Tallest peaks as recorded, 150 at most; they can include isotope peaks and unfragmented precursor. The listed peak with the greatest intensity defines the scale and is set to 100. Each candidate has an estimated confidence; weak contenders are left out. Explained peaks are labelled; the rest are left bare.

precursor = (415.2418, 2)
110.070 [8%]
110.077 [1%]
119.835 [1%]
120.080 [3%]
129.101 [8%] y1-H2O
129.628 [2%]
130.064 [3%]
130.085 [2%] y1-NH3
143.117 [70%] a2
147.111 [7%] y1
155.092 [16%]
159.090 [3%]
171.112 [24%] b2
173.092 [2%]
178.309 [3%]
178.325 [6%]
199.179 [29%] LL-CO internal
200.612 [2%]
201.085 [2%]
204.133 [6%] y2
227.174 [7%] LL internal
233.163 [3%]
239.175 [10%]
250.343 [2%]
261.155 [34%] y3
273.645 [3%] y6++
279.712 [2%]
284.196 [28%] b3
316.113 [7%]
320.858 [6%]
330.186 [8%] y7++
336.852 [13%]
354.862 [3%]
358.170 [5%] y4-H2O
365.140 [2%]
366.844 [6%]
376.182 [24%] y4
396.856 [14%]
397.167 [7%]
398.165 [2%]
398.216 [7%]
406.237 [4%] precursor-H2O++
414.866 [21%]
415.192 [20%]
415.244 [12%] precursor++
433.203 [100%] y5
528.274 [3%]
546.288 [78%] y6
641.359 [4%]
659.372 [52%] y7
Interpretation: GLLIGN[Deamidated]GGK (99%)
Modified residues: deamidation on N6 | Formula: C36H64N10O12 | Precursor error: -1.8 ppm | Matched intensity: 73% | Bond coverage: 7 of 8 | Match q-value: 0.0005

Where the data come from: The study's record names Yarrowia lipolytica and Rhodotorula toruloides. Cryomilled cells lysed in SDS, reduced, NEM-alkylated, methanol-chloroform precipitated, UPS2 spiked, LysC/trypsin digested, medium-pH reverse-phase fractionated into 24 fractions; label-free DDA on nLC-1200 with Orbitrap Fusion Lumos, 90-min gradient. Experimental condition: strain: IFO0880; material: cells; method: label-free data-dependent acquisition, Orbitrap Fusion Lumos. Protease used: trypsin. Spectra were acquired by HCD fragmentation.